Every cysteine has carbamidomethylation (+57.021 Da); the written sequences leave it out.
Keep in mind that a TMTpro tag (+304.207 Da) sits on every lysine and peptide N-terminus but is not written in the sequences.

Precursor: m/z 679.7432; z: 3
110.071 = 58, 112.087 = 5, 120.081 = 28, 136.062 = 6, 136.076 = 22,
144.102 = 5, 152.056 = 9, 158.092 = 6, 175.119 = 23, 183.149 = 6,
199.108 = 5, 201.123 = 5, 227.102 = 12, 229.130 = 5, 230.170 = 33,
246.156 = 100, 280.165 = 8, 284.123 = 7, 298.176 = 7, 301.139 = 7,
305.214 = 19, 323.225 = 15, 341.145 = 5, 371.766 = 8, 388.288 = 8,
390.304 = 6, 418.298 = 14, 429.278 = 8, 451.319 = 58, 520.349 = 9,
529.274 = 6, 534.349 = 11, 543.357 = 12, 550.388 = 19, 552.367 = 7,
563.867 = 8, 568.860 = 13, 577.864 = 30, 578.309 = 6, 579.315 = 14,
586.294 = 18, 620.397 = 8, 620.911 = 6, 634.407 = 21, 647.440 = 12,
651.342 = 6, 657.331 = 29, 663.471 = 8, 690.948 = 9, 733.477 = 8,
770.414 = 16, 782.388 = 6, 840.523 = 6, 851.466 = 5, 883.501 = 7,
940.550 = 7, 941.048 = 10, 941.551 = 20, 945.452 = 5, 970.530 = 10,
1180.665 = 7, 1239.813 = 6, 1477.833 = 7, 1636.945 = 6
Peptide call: RVPLSPLSLLAGPADAR
Certainty: 99%
Explained intensity: 45%
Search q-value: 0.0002
Taxon: Homo sapiens
Matched peaks:
112.087 → imm R-NH3
158.092 → y(1)-NH3
175.119 → y(1)
229.130 → y(2)-NH3
246.156 → y(2)
280.165 → PLS-H2O internal
284.123 → PAD internal
298.176 → PLS internal
305.214 → tag ion
341.145 → GPAD internal
429.278 → b(5) 2+
529.274 → y(5)
534.349 → b(7) 2+
543.357 → b(2)-NH3
568.860 → b(8)-H2O 2+
577.864 → b(8) 2+
586.294 → y(6)
634.407 → b(9) 2+
657.331 → y(7)
690.948 → b(10) 2+
770.414 → y(8)
840.523 → b(5)-NH3
883.501 → y(9)
970.530 → y(10)
1180.665 → y(12)
1477.833 → y(15)

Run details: The sample was obtained from Homo sapiens. For digestion, trypsin was used. Instrument = Orbitrap Exploris 480; fragmentation = HCD.